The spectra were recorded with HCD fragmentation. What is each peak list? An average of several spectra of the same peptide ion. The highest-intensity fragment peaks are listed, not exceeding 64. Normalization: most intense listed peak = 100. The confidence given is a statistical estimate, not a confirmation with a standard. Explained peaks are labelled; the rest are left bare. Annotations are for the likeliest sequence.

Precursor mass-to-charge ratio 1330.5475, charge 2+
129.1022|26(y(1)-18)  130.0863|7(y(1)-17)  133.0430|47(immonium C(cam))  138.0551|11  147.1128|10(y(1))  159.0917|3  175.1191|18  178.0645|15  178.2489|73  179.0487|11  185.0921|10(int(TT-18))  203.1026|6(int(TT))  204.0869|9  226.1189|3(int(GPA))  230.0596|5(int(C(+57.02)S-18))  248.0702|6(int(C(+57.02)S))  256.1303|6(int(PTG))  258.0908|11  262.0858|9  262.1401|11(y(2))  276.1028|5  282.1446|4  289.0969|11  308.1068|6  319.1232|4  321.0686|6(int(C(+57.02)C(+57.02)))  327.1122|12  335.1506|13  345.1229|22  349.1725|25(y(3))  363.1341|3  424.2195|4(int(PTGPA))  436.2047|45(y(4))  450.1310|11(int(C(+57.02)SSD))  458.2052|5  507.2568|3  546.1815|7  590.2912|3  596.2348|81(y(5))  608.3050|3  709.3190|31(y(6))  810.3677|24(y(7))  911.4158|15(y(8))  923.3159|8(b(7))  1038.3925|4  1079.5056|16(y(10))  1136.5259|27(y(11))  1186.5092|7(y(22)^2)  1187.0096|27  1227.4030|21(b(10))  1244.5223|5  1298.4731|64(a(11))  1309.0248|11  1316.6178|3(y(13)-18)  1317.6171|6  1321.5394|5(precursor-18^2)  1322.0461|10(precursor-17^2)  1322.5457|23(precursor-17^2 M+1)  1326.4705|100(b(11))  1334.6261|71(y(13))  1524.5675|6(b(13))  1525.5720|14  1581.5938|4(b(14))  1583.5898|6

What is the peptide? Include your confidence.
(+42.01)-MDC(+57.02)C(+57.02)ASRGC(+57.02)SVPTGPATTIC(+57.02)SSDK (0.99)

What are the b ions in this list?
b7, b10, b11, b13 and b14.

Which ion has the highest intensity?
That peak, m/z 1326.4705, is b(11): the first 11 residues (MDCCASRGCSV), charge 1+.

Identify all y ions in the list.
y1, y2, y3, y4, y5, y6, y7, y8, y10, y11, y13 and y22.

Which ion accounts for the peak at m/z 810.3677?
The peak at m/z 810.3677 comes from y(7), that is, the last 7 residues (TICSSDK), charge 1+.